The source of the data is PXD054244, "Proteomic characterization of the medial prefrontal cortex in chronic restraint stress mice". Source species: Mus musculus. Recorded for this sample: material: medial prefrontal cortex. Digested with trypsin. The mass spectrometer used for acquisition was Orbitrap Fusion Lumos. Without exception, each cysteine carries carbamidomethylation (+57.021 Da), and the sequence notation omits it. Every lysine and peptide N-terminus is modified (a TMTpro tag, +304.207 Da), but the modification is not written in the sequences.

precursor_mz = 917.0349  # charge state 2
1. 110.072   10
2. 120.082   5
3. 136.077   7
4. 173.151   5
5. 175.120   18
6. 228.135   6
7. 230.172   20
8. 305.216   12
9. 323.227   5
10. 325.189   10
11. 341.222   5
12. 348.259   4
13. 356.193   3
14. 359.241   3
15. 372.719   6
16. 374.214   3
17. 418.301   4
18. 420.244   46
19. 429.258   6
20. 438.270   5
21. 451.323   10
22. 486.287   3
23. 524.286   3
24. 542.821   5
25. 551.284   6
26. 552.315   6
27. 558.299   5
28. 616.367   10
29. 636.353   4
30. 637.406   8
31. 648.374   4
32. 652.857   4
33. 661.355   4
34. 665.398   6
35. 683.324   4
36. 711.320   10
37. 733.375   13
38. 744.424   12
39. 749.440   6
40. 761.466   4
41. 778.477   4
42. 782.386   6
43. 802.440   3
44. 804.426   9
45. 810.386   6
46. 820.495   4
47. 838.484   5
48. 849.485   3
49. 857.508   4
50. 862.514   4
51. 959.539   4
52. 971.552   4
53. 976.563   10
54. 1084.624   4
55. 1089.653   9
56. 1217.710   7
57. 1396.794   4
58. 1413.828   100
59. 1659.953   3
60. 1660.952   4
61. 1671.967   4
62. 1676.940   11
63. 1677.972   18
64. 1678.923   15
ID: DPVQLNLLYVQAR (confident, 99%)
Elemental formula: C77[13C]7H138N20[15N]2O23
Calculated mass: 1832.0481 Da
Mass error: +3.9 ppm
Explained intensity: 56%
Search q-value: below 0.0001
Residues whose order the peaks leave open: P2-V3, Y9-V10, Q11-A12
Labelled peaks:
  136.077 immonium Y
  175.120 y1+
  228.135 internal VQ
  305.216 whole tag
  325.189 internal PVQ
  341.222 internal VQL
  356.193 internal QLN
  374.214 y3+
  420.244 b1+
  438.270 internal PVQL
  552.315 internal PVQLN
  616.367 b3+
  636.353 y5+
  665.398 internal PVQLNL
  744.424 b4+
  749.440 y6+
  857.508 b5+
  862.514 y7+
  959.539 y8-NH3+
  971.552 b6+
  976.563 y8+
  1084.624 b7+
  1089.653 y9+
  1217.710 y10+
  1396.794 y12-NH3+
  1413.828 y12+